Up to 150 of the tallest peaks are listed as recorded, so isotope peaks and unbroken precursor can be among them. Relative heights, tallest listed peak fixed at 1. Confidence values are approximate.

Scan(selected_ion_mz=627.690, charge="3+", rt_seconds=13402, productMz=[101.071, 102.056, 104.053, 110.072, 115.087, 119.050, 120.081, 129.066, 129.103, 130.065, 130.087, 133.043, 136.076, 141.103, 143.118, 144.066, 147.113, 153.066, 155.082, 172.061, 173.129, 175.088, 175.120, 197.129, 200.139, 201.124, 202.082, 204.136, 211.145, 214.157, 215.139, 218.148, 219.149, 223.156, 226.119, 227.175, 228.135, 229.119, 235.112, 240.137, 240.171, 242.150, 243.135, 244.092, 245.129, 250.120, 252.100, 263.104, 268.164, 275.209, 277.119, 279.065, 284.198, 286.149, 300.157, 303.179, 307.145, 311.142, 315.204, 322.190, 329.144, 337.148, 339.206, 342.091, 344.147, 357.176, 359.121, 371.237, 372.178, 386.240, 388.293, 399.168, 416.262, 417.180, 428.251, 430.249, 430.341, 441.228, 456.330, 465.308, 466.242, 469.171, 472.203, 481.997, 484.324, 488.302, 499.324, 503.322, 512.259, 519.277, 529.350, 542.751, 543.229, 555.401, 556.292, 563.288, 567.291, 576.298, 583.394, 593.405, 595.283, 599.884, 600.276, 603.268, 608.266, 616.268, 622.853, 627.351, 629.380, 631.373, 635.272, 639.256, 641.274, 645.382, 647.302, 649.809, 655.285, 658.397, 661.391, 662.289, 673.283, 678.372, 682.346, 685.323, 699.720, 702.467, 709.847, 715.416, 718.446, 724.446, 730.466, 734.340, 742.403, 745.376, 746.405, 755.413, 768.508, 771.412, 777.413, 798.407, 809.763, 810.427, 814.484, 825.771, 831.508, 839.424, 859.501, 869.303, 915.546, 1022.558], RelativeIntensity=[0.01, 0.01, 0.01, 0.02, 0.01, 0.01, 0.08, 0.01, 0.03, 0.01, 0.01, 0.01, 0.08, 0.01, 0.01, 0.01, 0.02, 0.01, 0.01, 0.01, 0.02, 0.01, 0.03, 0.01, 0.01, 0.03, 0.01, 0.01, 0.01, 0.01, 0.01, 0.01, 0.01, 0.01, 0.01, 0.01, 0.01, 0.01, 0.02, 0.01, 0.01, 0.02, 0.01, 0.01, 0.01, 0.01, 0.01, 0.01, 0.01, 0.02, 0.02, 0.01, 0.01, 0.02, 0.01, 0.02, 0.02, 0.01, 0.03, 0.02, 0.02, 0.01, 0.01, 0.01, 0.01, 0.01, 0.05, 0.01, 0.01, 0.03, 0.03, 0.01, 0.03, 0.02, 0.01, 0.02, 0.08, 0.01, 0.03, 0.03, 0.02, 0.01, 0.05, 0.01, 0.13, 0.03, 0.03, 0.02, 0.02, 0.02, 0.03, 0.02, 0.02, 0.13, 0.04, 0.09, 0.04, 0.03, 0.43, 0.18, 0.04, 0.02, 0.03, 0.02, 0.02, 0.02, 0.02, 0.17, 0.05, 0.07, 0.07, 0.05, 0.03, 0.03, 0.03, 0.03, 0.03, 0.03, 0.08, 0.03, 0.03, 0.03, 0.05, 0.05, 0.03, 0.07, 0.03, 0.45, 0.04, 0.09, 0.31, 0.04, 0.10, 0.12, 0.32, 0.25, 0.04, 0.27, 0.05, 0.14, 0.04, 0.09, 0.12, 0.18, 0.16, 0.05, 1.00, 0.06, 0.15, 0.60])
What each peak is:
147.113	y_1+ +K
275.209	y_2+ +K
388.293	y_3+ +L
503.322	y_4+ +D
631.373	y_5+ +Q
746.405	y_6+ +D
576.298	y_9++ +EYL
371.237	b_3+ +RLT
484.324	b_4+ +L
583.394	b_5+ +V
730.466	b_6+ +F
859.501	b_7+ +E
430.249	b_7++
1022.558	b_8+ +Y
129.103	y_1-H2O+
130.087	y_1-NH3+
567.291	y_9-H2O++
456.330	a_4+
555.401	a_5+
702.467	a_6+
831.508	a_7+
197.129	int. LT-H2O
201.124	int. LD-CO
215.139	int. LT
229.119	int. LD
244.092	int. DQ
277.119	int. FE
357.176	int. LDQ
359.121	int. DQD
472.203	int. LDQD
101.071	Imm-Q
102.056	Imm-E
120.081	Imm-F
136.076	Imm-Y
Putative peptide: RLTLVFEYLDQDLKK 99%
PTMs: none
Chemical formula: C87H141N21O25
Matched intensity: 46%
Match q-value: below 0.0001
Protein match: Cyclin-dependent kinase 2 homolog (BN1205_071520, A0A0F7V6V4)
Residues: 74-88
Observed mass: 1880.048 Da

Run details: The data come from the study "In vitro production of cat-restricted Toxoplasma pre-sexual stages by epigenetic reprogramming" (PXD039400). Species in the dataset: Homo sapiens and Toxoplasma gondii RH. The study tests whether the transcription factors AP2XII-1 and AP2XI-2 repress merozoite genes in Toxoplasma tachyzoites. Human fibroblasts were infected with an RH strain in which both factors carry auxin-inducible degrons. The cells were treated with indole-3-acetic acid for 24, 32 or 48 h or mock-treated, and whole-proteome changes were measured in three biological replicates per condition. Experimental condition: strain: RH AP2XII-1 mAID / AP2XI-2 mAID; material: infected human foreskin fibroblast cells; genotype: AP2XII-1 and AP2XI-2 conditional double knockdown (auxin-inducible degron); treatment: indole-3-acetic acid (AP2 depletion); time: 48 h; medium: DMEM with 10% fetal bovine serum. Digested with trypsin. MS/MS acquired on Q Exactive HF.